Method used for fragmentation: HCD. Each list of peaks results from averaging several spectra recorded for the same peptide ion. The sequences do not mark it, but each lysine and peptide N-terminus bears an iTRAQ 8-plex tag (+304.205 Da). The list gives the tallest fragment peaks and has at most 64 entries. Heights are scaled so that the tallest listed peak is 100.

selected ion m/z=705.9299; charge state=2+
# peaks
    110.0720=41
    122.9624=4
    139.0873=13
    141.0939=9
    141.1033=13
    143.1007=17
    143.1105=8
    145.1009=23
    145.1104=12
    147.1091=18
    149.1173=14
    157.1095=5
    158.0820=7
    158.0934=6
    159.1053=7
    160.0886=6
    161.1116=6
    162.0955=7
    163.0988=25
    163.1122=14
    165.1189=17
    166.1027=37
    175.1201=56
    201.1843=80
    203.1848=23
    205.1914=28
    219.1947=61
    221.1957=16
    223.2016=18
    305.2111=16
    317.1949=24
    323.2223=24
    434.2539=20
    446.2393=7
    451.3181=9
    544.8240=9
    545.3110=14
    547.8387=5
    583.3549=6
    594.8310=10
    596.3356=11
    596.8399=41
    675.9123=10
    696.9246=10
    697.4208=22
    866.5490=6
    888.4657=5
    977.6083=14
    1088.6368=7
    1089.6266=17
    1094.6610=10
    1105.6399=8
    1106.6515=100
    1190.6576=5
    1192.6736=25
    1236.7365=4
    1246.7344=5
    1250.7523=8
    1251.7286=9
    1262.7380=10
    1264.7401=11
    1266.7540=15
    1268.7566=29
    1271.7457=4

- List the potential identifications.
  EKVEAAR (high, 99%)

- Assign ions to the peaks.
  y1-H2O (157.11); y1-NH3 (158.09); y1 (175.12); whole tag (305.21); y3 (317.19); b1 (434.25); y4 (446.24); y5 (545.31); b4++ (547.84); b5++ (583.35); p-H2O++ (696.92); p-NH3++ (697.42); b2 (866.55); y6 (977.61); b4 (1094.66); b6 (1236.74)

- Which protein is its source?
  tRNA pseudouridine synthase D (truD, Q57261), residues 292 to 298.

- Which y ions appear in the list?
  y1, y3, y4, y5 and y6.

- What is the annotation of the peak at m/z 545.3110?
  The signal at m/z 545.3110 corresponds to y5, namely the last 5 residues (VEAAR), charge 1+.

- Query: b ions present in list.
  b1, b2, b4, b5 and b6.